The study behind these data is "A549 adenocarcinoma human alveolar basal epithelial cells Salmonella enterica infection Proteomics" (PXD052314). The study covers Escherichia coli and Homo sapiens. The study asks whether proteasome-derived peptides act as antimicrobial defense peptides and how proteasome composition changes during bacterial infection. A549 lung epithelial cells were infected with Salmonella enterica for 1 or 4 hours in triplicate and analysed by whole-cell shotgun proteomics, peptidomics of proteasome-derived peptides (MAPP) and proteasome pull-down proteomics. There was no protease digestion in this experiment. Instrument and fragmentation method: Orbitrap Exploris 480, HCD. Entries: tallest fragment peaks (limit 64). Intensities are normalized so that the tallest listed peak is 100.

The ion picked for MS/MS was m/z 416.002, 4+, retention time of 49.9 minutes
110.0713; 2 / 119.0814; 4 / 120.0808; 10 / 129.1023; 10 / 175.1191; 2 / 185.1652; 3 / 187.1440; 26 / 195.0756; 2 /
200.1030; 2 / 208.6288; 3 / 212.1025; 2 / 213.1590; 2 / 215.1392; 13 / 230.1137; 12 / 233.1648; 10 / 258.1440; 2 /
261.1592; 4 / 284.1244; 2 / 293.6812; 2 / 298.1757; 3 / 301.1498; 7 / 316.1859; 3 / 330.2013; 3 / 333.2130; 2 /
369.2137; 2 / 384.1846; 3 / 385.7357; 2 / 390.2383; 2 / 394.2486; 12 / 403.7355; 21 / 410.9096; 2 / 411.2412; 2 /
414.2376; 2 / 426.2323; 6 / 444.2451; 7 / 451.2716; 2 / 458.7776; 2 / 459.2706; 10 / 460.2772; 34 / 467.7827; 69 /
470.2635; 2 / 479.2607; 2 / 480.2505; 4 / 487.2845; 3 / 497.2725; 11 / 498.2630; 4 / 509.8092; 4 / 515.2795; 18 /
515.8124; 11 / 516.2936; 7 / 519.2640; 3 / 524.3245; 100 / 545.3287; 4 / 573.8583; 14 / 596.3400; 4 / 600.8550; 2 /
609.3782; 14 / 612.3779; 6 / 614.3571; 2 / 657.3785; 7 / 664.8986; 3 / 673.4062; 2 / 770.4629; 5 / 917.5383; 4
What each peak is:
* 394.2486 = y6 2+
* 467.7827 = y7 2+
* 524.3245 = y8 2+
* 573.8583 = y9 2+
* 609.3782 = y10 2+
* 673.4062 = y11 2+
* 215.1392 = b2
* 316.1859 = b3
* 444.2451 = b4
* 515.2795 = b5
* 129.1023 = y1-H2O
* 657.3785 = y5-NH3
* 770.4629 = y6-NH3
* 385.7357 = y6-NH3 2+
* 917.5383 = y7-NH3
* 458.7776 = y7-H2O 2+
* 459.2706 = y7-NH3 2+
* 515.8124 = y8-NH3 2+
* 664.8986 = y11-NH3 2+
* 298.1757 = b3-H2O
* 426.2323 = b4-H2O
* 497.2725 = b5-H2O
* 596.3400 = b6-H2O
* 187.1440 = a2
* 487.2845 = a5
* 185.1652 = internal-VI-CO
* 200.1030 = internal-QA
* 212.1025 = internal-TQ-H2O
* 213.1590 = internal-VI
* 230.1137 = internal-TQ
* 233.1648 = internal-IF-CO
* 261.1592 = internal-IF
* 301.1498 = internal-TQA
* 414.2376 = internal-ITQA
* 120.0808 = immonium F
Rank 1: TITQAVIFINTRRK
ID confidence: low, 50%
Other candidates: TITQAVIFLNTRRK, low, 50%
The I/L forms fit the peaks equally well.
Observed mass: 1659.979 Da